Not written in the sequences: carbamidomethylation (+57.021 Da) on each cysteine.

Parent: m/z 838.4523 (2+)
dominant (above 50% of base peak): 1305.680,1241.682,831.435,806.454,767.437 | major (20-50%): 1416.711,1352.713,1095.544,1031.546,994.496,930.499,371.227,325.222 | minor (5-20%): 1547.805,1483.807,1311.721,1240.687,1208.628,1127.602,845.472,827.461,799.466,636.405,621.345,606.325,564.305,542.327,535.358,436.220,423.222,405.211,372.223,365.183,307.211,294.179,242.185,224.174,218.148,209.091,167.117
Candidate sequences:
1. KLT[+27.9949]PITYPQGLAM[+15.9949]AK	90%
Formula: C76H126N18O22S
Calculated monoisotopic mass: 1674.9015 Da
Bonds covered: 12 of 14
Organism: Mus musculus
Order not shown by the fragments: P8-Q9, A14-K15
Peaks accounted for: 218.148 (y2), 224.174 (b2-H2O), 242.185 (b2), 365.183 (y3), 371.227 (b3), 372.223 (y4-CH4SO), 436.220 (y4), 542.327 (y6-CH4SO), 564.305 (b10(2+)), 606.325 (y6), 767.437 (y8-CH4SO), 806.454 (precursor-CH4SO(2+)), 827.461 (b7-H2O), 831.435 (y8), 845.472 (b7), 930.499 (y9-CH4SO), 994.496 (y9), 1031.546 (y10-CH4SO), 1095.544 (y10), 1127.602 (b10), 1208.628 (y11), 1240.687 (b11), 1241.682 (y12-CH4SO), 1305.680 (y12), 1311.721 (b12), 1416.711 (y13-H2O), 1483.807 (y14-CH4SO), 1547.805 (y14)

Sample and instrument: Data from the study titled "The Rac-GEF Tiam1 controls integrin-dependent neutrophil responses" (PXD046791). The sample analysed here came from Mus musculus. The protease here was trypsin. MS instrument: Orbitrap Fusion Lumos | fragmentation: HCD.